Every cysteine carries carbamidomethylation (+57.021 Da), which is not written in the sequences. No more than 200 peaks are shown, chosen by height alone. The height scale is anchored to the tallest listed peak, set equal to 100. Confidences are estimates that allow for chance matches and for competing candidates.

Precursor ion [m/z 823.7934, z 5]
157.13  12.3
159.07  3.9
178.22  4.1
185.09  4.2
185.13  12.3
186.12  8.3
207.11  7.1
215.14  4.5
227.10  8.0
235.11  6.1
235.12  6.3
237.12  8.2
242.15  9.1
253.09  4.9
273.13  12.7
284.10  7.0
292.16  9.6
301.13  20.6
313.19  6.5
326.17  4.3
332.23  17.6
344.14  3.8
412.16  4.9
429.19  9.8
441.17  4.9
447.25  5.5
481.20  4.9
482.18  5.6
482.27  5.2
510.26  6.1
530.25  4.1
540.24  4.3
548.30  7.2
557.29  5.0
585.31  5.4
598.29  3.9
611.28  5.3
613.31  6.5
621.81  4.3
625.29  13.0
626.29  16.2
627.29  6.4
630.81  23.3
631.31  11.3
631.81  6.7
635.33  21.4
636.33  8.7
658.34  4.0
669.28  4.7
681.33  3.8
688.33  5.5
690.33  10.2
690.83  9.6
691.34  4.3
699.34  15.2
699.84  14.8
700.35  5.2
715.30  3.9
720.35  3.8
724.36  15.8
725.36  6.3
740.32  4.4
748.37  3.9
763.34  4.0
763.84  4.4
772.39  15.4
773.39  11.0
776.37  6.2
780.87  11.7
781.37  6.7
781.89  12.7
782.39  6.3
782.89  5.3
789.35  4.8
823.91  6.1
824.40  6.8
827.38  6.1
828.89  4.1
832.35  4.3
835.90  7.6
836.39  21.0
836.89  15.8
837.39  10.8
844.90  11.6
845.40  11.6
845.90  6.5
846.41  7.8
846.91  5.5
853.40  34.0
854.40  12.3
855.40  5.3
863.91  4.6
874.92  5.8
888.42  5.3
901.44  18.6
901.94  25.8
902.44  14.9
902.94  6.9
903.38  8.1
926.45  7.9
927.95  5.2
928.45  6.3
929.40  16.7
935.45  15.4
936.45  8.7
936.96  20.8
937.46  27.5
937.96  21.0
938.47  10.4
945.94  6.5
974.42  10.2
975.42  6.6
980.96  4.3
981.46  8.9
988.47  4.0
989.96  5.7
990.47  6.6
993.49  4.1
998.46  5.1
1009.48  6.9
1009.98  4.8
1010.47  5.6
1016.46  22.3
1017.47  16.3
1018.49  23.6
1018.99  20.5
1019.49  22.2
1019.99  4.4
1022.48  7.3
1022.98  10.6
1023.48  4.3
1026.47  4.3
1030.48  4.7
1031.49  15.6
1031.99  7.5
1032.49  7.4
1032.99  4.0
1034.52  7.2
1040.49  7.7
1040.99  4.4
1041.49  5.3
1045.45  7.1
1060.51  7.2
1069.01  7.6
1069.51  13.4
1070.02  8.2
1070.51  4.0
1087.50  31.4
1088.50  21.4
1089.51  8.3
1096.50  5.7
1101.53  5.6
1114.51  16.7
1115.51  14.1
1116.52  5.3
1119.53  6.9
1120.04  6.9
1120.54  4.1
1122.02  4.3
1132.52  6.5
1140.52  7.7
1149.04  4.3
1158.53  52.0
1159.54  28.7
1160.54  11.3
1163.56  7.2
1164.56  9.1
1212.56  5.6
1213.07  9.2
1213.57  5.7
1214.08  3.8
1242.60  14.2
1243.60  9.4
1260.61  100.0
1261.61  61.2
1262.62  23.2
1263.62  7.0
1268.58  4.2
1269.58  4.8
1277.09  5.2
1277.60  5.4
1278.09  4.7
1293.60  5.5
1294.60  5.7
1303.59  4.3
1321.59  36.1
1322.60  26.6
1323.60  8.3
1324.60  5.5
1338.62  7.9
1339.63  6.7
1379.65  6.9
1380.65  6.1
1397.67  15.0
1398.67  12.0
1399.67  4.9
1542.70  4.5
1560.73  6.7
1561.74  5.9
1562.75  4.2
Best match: LASTHDVEYAAYKIEGETTYAIQYHPEVYHSTDGKK
Est. probability: 99%
Explained intensity: 81%; Bonds covered: 29 of 35; Source protein: GMP synthase [glutamine-hydrolyzing] (guaA, A5FHB4); Protein's organism: Flavobacterium johnsoniae; Precursor neutral mass: 4113.931 Da; Residues the ladder does not order: L1-A2, S3-H5, K13-I14, G34-K36
What each peak is: [(332.23, "y3"), (447.25, "y4"), (548.30, "y5"), (635.33, "y6"), (772.39, "y7"), (935.45, "y8"), (1034.52, "y9"), (1163.56, "y10"), (1260.61, "y11"), (630.81, "y11^2+"), (1397.67, "y12"), (699.34, "y12^2+"), (1560.73, "y13"), (780.87, "y13^2+"), (844.90, "y14^2+"), (901.44, "y15^2+"), (936.96, "y16^2+"), (1018.49, "y17^2+"), (1069.01, "y18^2+"), (1119.53, "y19^2+"), (1212.56, "y21^2+"), (1277.09, "y22^2+"), (185.13, "b2"), (510.26, "b5"), (625.29, "b6"), (724.36, "b7"), (853.40, "b8"), (1016.46, "b9"), (1087.50, "b10"), (1158.53, "b11"), (1321.59, "b12"), (781.89, "b14^2+"), (874.92, "b16^2+"), (989.96, "b18^2+"), (1040.49, "b19^2+"), (1122.02, "b20^2+"), (1242.60, "y11-18"), (621.81, "y11-18^2+"), (1379.65, "y12-18"), (690.33, "y12-18^2+"), (835.90, "y14-18^2+"), (836.39, "y14-17^2+"), (927.95, "y16-18^2+"), (1009.48, "y17-18^2+"), (1060.51, "y18-17^2+"), (1268.58, "y22-17^2+"), (1140.52, "b11-18"), (1303.59, "b12-18"), (980.96, "b18-18^2+"), (1031.49, "b19-18^2+"), (157.13, "a2"), (482.27, "a5"), (988.47, "a9"), (1293.60, "a12"), (159.07, "internal-AS"), (186.12, "internal-GK"), (207.11, "internal-YA-28"), (227.10, "internal-PE"), (235.11, "internal-YA"), (235.12, "internal-HP"), (242.15, "internal-IQ"), (253.09, "internal-HD"), (273.13, "internal-YH-28"), (292.16, "internal-YK"), (301.13, "internal-YH"), (313.19, "internal-AIQ"), (326.17, "internal-PEV"), (344.14, "internal-DVE"), (441.17, "internal-STHD"), (481.20, "internal-HDVE"), (626.29, "internal-PEVYH"), (627.29, "internal-PEVYH isotope"), (631.31, "y11^2+ isotope"), (631.81, "y11^2+ 2nd isotope"), (636.33, "y6 isotope"), (690.83, "y12-18^2+ isotope"), (691.34, "y12-18^2+ 2nd isotope"), (699.84, "y12^2+ isotope"), (700.35, "y12^2+ 2nd isotope"), (725.36, "b7 isotope"), (773.39, "y7 isotope"), (781.37, "y13^2+ isotope"), (782.39, "b14^2+ isotope"), (782.89, "b14^2+ 2nd isotope"), (836.89, "y14-17^2+ isotope"), (837.39, "y14-17^2+ 2nd isotope"), (845.40, "y14^2+ isotope"), (845.90, "y14^2+ 2nd isotope"), (854.40, "b8 isotope"), (855.40, "b8 2nd isotope"), (901.94, "y15^2+ isotope"), (902.44, "y15^2+ 2nd isotope"), (902.94, "y15^2+ 3rd isotope"), (928.45, "y16-18^2+ isotope"), (936.45, "y8 isotope"), (937.46, "y16^2+ isotope"), (937.96, "y16^2+ 2nd isotope"), (938.47, "y16^2+ 3rd isotope"), (981.46, "b18-18^2+ isotope"), (990.47, "b18^2+ isotope"), (1009.98, "y17-18^2+ isotope"), (1010.47, "y17-18^2+ 2nd isotope"), (1017.47, "b9 isotope"), (1018.99, "y17^2+ isotope"), (1019.49, "y17^2+ 2nd isotope"), (1019.99, "y17^2+ 3rd isotope"), (1031.99, "b19-18^2+ isotope"), (1032.49, "b19-18^2+ 2nd isotope"), (1032.99, "b19-18^2+ 3rd isotope"), (1040.99, "b19^2+ isotope"), (1041.49, "b19^2+ 2nd isotope"), (1069.51, "y18^2+ isotope"), (1070.02, "y18^2+ 2nd isotope"), (1070.51, "y18^2+ 3rd isotope"), (1088.50, "b10 isotope"), (1089.51, "b10 2nd isotope"), (1120.04, "y19^2+ isotope"), (1120.54, "y19^2+ 2nd isotope"), (1159.54, "b11 isotope"), (1160.54, "b11 2nd isotope"), (1164.56, "y10 isotope"), (1213.07, "y21^2+ isotope"), (1213.57, "y21^2+ 2nd isotope"), (1214.08, "y21^2+ 3rd isotope"), (1243.60, "y11-18 isotope"), (1261.61, "y11 isotope"), (1262.62, "y11 2nd isotope"), (1263.62, "y11 3rd isotope"), (1277.60, "y22^2+ isotope"), (1278.09, "y22^2+ 2nd isotope"), (1294.60, "a12 isotope"), (1322.60, "b12 isotope"), (1323.60, "b12 2nd isotope"), (1324.60, "b12 3rd isotope"), (1380.65, "y12-18 isotope"), (1398.67, "y12 isotope"), (1399.67, "y12 2nd isotope"), (1561.74, "y13 isotope"), (1562.75, "y13 2nd isotope")]

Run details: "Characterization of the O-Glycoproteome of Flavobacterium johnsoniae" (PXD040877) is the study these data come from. Source species: Flavobacterium johnsoniae UW101. Conditions of this sample: strain: UW101; material: soluble fraction; extract: SDS-PAGE gel bands, trypsin digest. Digestion protease: trypsin. The measurements were made on Orbitrap Fusion Lumos.